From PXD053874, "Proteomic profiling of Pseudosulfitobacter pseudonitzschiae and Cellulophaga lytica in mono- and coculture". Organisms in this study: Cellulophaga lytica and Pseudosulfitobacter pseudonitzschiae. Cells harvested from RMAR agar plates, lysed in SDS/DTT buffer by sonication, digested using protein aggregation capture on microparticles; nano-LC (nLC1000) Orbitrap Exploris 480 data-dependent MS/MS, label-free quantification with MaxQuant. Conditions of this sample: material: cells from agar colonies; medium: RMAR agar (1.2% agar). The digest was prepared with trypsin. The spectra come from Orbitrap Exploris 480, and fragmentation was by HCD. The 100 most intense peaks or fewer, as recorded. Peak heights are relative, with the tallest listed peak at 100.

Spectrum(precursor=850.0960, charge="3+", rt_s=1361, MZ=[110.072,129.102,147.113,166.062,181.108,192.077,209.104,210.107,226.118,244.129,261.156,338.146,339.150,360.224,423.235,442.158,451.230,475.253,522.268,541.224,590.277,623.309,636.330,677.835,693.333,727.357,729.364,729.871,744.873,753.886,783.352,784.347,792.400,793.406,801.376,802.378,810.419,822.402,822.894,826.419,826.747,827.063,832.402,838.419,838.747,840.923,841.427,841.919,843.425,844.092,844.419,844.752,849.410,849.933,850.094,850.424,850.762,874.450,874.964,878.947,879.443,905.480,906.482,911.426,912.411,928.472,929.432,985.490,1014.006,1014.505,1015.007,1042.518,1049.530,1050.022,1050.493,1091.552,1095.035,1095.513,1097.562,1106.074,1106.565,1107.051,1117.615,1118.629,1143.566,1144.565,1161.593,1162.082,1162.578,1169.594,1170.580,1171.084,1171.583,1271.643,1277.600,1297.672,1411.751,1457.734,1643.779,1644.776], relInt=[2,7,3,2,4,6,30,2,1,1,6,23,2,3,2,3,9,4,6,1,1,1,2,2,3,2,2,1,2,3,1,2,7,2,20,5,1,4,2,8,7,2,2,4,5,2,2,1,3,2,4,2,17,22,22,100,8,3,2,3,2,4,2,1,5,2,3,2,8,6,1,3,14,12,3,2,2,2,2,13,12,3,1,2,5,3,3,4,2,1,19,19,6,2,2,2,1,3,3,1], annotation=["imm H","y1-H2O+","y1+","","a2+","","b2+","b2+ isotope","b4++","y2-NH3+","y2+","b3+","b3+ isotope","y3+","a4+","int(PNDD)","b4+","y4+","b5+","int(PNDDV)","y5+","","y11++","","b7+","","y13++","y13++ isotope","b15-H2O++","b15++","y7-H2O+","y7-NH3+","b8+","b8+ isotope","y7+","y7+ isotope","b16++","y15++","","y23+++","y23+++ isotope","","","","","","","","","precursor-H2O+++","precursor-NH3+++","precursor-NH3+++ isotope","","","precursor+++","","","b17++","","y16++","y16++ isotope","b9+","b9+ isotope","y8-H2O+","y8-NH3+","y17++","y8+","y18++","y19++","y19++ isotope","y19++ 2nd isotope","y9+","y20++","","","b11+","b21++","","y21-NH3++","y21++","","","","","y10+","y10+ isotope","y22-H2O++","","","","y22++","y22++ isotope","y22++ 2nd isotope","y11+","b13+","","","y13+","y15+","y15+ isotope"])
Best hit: AHEIAGNVIGEGEKTIQPNDDVNK
Reliability: 0.99
Molecular formula: C107H174N32O40; Theoretical neutral mass: 2547.2565 Da; Precursor error: +3.8 ppm; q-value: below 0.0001; From protein: Fumarate hydratase class II (fumC, F0RAG1); Protein positions: 114-137; Measured neutral mass: 2547.266 Da